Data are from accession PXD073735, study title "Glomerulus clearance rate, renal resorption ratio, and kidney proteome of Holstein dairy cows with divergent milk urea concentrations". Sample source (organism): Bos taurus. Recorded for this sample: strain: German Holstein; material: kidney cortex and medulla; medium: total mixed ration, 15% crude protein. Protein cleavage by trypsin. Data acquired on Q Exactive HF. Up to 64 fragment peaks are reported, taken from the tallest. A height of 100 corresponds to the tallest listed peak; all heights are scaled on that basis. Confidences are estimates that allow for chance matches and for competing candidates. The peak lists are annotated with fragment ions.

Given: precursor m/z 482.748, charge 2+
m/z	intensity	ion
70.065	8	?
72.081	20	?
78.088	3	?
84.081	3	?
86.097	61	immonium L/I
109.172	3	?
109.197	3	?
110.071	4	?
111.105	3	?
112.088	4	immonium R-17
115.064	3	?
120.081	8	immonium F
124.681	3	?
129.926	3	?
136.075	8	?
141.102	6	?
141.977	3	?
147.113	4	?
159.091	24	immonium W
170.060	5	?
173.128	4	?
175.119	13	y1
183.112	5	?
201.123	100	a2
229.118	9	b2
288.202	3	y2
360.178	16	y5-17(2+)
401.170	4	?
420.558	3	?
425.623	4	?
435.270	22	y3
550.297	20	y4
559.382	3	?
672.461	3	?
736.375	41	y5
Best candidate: DIWDFLR
Posterior probability: 0.99
Bonds covered: 5 of 6 | From protein: FAD synthase (FLAD1, F6R6Q1) | Measured neutral mass: 963.481 Da | Order not fixed by the main ion series: D1-I2